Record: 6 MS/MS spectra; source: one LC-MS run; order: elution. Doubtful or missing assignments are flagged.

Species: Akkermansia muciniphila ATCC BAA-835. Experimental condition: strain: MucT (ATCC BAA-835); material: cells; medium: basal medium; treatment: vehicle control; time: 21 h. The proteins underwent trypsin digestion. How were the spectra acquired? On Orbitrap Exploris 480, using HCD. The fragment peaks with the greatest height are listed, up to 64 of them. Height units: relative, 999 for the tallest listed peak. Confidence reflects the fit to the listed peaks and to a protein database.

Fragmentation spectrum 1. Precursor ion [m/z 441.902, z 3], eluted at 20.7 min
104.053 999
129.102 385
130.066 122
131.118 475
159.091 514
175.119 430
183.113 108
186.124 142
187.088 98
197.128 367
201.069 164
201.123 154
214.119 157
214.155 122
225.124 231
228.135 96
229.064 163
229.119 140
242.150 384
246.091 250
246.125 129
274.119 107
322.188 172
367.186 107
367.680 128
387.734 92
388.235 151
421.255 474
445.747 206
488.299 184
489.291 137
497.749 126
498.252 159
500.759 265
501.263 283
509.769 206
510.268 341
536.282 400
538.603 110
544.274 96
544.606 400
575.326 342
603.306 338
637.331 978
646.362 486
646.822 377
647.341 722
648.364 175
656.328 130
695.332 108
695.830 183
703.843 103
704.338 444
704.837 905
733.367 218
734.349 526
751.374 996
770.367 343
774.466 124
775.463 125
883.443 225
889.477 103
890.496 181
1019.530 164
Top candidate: VNVQINGTWHR
Estimated confidence: very likely
Alternative assignments: none in contention
Molecular formula: C58H90N20O16 | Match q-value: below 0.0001
Annotation:
159.09 → immonium W
175.12 → y1
186.12 → a2
214.12 → b2
497.75 → y8-NH3++
498.25 → y3
656.33 → y5
770.37 → y6
883.44 → y7
Likely also present: MNTDVFR (2+, m/z 441.71): b2 246.09, y2 322.19, y3 421.26, y4 536.28, y5 637.33, y6 751.37

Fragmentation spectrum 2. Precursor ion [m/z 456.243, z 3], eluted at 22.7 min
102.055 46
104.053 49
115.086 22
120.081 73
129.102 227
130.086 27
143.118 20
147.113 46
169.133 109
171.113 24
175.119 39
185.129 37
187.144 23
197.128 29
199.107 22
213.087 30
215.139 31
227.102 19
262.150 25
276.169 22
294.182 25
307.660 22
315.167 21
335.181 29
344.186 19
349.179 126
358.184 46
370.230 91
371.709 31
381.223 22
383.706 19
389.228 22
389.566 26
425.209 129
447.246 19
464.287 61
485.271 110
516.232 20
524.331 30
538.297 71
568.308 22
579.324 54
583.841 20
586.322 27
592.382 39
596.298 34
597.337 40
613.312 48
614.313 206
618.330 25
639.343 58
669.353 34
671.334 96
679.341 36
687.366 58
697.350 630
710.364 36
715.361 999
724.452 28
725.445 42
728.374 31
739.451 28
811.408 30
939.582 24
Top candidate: ELRPTMTLYSR
Estimated confidence: very likely
Alternative assignments: none in contention
Molecular formula: C59H99N17O18S | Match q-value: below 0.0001
Annotation:
102.06 → a1
104.05 → immonium M
175.12 → y1
215.14 → a2
262.15 → y2
381.22 → b3-H2O
425.21 → y3
538.30 → y4
579.32 → b5-H2O
597.34 → b5
639.34 → y5
710.36 → b6-H2O
728.37 → b6
811.41 → b7-H2O

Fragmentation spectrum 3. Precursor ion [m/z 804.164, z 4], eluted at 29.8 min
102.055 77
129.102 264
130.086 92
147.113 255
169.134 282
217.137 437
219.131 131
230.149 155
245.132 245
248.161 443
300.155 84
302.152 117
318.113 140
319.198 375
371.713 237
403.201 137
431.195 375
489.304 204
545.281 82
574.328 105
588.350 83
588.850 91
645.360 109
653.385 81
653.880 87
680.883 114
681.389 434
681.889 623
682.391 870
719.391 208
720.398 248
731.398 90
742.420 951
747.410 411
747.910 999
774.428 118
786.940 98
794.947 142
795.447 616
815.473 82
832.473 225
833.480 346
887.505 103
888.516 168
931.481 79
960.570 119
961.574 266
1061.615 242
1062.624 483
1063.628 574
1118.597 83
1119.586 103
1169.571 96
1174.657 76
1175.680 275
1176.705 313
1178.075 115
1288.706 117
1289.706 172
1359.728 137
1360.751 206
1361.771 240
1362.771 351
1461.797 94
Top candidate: QIHQLIEASGNPARFESYTETVPAAGASLR
Estimated confidence: toss-up
Alternative assignments: none in contention
Annotation:
102.06 → immonium E
245.13 → b4-H2O++
371.71 → y8++
574.33 → y6
645.36 → y7
742.42 → y8
1178.08 → b21-H2O++
Likely also present: IMGEITKITEGIATK (2+, m/z 802.95): y1 147.11, y2 248.16, b3 302.15, y3 319.20, b4 431.20, y5 489.30, y7 719.39, y8 832.47, y9 960.57, y10 1061.62

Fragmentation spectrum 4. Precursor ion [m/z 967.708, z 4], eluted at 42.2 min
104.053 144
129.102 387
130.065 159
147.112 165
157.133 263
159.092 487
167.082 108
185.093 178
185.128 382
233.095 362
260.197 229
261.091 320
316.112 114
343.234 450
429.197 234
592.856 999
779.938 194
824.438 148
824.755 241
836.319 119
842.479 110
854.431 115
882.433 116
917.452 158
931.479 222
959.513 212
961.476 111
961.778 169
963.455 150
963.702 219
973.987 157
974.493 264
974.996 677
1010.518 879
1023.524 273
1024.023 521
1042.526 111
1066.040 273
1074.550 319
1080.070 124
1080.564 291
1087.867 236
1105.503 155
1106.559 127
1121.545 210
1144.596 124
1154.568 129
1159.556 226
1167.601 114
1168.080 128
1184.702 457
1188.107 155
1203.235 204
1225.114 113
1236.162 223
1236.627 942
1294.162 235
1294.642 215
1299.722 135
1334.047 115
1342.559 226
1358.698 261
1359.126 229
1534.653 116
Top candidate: EMMNTGWRVWENWQASGMDMKDPKEFVQLPVK
Estimated confidence: very likely
Alternative assignments: none in contention
Molecular formula: C172H259N45O49S4 | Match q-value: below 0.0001
Annotation:
104.05 → immonium M
129.10 → y1-H2O
147.11 → y1
159.09 → immonium W
233.10 → a2
261.09 → b2
343.23 → y3
592.86 → y10++
779.94 → y13++
931.48 → y16++
963.46 → p-NH3++++
963.70 → p-NH3++++ M+1
975.00 → y17++
1010.52 → y18++
1066.04 → y19-NH3++
1074.55 → y19++
1087.87 → y27+++
1105.50 → b9
1121.55 → y28+++
1159.56 → y29+++
1167.60 → y20++
1184.70 → y10
1203.24 → y30+++
1299.72 → y11
1334.05 → b22-NH3++
1342.56 → b22++
1534.65 → b12

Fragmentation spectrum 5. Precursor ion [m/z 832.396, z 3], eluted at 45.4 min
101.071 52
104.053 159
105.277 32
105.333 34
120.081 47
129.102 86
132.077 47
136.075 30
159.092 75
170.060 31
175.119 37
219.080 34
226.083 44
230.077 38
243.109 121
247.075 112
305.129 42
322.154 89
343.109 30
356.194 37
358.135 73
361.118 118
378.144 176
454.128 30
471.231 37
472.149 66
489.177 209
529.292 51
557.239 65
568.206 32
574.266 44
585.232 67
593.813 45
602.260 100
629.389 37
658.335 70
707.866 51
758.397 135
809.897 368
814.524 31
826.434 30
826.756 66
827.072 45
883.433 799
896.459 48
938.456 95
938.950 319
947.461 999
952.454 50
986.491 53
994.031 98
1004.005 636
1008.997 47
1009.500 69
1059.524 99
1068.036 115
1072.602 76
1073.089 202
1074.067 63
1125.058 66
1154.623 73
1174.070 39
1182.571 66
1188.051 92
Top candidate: MDNQLQFCTVEEAVEEIRQGR
Estimated confidence: near certain
Alternative assignments: none in contention
Molecular formula: C103H167N31O37S2 | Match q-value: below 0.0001
Annotation:
101.07 → immonium Q
104.05 → immonium M
120.08 → immonium F
175.12 → y1
219.08 → a2
230.08 → internal DN
243.11 → internal NQ
247.08 → b2
343.11 → b3-H2O
356.19 → internal NQL
358.14 → internal DNQ
361.12 → b3
472.15 → b4-NH3
489.18 → b4
529.29 → y9++
574.27 → a5
585.23 → b5-NH3
593.81 → y10++
602.26 → b5
629.39 → y5
658.34 → y11++
707.87 → y12++
758.40 → y13++
809.90 → y14++
883.43 → y15++
938.46 → y16-H2O++
938.95 → y16-NH3++
947.46 → y16++
1004.01 → y17++
1059.52 → y18-NH3++
1068.04 → y18++
1125.06 → y19++
1182.57 → y20++

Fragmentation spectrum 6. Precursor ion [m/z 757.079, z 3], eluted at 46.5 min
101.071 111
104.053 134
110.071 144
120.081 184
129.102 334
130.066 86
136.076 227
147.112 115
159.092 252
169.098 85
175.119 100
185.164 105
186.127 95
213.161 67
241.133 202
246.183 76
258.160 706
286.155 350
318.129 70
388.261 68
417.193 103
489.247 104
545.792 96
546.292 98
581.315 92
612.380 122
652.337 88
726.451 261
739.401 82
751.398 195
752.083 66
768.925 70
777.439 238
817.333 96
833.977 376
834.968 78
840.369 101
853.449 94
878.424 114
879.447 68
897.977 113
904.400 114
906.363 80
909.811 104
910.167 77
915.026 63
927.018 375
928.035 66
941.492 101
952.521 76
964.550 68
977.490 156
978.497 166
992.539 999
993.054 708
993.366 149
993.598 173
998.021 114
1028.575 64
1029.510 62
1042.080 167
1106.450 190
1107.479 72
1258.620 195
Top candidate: WVMWLNTDDRLLPGALAAVK
Estimated confidence: near certain
Alternative assignments: none in contention
Molecular formula: C105H165N27O27S | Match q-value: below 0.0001
Annotation:
104.05 → immonium M
129.10 → y1-H2O
147.11 → y1
159.09 → immonium W
246.18 → y2
258.16 → a2
286.16 → b2
318.13 → internal MW
388.26 → y4
417.19 → b3
612.38 → y12++
726.45 → y8
751.40 → p-NH3+++
768.93 → y15-NH3++
777.44 → y15++
833.98 → y16++
927.02 → y17++
941.49 → b16++
992.54 → y18++
1042.08 → y19++